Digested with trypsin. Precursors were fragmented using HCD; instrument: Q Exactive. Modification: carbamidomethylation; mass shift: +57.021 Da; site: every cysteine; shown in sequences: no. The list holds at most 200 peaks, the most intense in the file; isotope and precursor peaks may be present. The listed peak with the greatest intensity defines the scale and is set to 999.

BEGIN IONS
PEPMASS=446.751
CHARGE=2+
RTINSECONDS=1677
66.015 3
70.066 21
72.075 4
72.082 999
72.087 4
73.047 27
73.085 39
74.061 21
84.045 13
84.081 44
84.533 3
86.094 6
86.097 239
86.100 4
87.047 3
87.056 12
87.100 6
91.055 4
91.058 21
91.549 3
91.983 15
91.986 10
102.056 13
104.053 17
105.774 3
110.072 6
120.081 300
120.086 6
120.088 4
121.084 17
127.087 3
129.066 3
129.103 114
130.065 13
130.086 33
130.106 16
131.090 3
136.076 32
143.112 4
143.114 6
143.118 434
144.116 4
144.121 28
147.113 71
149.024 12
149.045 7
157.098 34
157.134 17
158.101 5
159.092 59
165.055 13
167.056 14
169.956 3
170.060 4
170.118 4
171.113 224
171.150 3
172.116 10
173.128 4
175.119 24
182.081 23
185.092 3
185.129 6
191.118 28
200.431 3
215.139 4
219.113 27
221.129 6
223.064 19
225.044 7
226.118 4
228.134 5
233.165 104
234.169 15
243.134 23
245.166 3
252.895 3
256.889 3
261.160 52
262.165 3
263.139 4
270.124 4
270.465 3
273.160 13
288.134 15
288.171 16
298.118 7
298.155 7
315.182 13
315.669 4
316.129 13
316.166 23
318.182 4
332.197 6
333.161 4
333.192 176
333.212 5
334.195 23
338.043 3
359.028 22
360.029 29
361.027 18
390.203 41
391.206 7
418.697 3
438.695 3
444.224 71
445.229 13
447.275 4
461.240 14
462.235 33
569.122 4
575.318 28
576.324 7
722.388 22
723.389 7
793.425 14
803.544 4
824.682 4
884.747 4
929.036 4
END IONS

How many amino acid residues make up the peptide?
7 residues.

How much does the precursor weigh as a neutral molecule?
891.487 Da. Working: subtract the proton mass 1.00728 from the m/z, then multiply by 2.

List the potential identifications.
1. VAFIEWK (confidence 99%)

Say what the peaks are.
- 72.082: imm(V)
- 73.085: imm(V) isotope
- 84.045: imm(E-H2O)
- 84.081: imm(K-NH3)
- 86.097: imm(L/I)
- 102.056: imm(E)
- 120.081: imm(F)
- 121.084: imm(F) isotope
- 129.103: y1-H2O
- 130.086: y1-NH3
- 130.106: y1-H2O isotope
- 131.090: y1-NH3 isotope
- 143.118: a2
- 144.121: a2 isotope
- 147.113: y1
- 159.092: imm(W)
- 171.113: b2
- 172.116: b2 isotope
- 191.118: int. AF-CO
- 215.139: int. IE-CO
- 219.113: int. AF
- 233.165: int. FI-CO
- 234.169: int. FI-CO isotope
- 243.134: int. IE
- 261.160: int. FI
- 262.165: int. FI isotope
- 288.134: int. EW-CO
- 298.118: int. EW-H2O
- 315.182: y2-H2O
- 316.129: int. EW
- 316.166: y2-NH3
- 318.182: b3
- 332.197: int. AFI
- 333.192: y2
- 334.195: y2 isotope
- 390.203: int. FIE
- 391.206: int. FIE isotope
- 444.224: y3-H2O
- 445.229: y3-H2O isotope
- 461.240: int. AFIE
- 462.235: y3
- 575.318: y4
- 576.324: y4 isotope
- 722.388: y5
- 723.389: y5 isotope
- 793.425: y6

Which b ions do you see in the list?
b2 and b3.